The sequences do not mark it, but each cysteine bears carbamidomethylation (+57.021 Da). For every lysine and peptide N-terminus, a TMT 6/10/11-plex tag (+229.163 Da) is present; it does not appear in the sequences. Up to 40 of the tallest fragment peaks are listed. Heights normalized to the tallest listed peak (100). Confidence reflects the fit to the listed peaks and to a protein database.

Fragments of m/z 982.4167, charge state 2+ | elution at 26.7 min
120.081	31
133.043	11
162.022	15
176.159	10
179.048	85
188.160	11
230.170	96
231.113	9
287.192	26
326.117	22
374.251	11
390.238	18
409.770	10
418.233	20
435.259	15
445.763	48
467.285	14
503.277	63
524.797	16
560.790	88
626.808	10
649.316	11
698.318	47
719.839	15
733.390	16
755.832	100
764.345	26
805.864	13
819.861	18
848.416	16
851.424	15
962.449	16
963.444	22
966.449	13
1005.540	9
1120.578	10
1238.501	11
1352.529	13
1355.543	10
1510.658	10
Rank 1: GMKDDDCDDQFC (confidence 0.99)
Mods: only the fixed ones | Elemental formula: C73[13C]8H124N18[15N]2O30S3 | Monoisotopic mass: 1962.8163 Da | Mass error: +1.3 ppm | Protein match: Beta-arrestin-2 (Arrb2, P29067) | Residues: 399-410 | Taxon: Rattus norvegicus | Neutral mass: 1962.819 Da
Interpreted peaks:
120.081 imm F
133.043 imm C(cam)
179.048 y(1)+
230.170 whole tag
287.192 b(1)+
326.117 y(2)+
390.238 a(2)+
418.233 b(2)+
560.790 b(6)++
698.318 b(8)++
755.832 b(9)++
819.861 b(10)++
1005.540 b(5)+
1120.578 b(6)+
1510.658 b(9)+

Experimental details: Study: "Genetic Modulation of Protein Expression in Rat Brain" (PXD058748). The material is from Rattus norvegicus. The sample: material: whole brain. The proteins had been digested by trypsin. Which instrument and fragmentation? Orbitrap Fusion and HCD.